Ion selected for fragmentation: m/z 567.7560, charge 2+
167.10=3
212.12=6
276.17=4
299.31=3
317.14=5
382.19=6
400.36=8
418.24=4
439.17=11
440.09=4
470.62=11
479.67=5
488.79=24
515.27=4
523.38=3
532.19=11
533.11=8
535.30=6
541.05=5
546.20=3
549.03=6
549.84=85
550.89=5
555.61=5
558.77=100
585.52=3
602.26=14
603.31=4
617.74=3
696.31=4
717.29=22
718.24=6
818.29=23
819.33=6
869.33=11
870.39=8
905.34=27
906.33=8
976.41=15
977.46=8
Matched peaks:
276.17 y2
439.17 y3
602.26 y4
717.29 y5
818.29 y6
905.34 y7
976.41 y8
488.79 y8++
532.19 y9++
317.14 b4
418.24 b5
696.31 b7
479.67 y8-H2O++
212.12 b3-H2O
515.27 b6-H2O
558.77 prec-H2O++
440.09 y3 isotope
603.31 y4 isotope
718.24 y5 isotope
819.33 y6 isotope
906.33 y7 isotope
977.46 y8 isotope
Candidate: ASASTDYYTR
ID confidence: very strong
Calculated mass: 1133.4989 Da
Precursor mass error: -1.3 ppm
Bond coverage: 8 of 9
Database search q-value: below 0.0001
Order not fixed by the main ion series: T9-R10

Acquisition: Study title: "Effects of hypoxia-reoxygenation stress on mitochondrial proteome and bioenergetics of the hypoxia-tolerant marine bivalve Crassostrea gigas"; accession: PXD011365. The biological source of the sample is Magallana gigas. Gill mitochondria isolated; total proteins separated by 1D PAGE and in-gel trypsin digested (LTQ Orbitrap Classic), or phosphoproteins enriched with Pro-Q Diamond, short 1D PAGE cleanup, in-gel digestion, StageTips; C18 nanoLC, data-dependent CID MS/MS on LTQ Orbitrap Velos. The sample: material: gill mitochondria; extract: phosphoprotein-enriched mitochondrial proteins. Digestion protease: trypsin. MS2 resolution: low (0.5 m/z tolerance).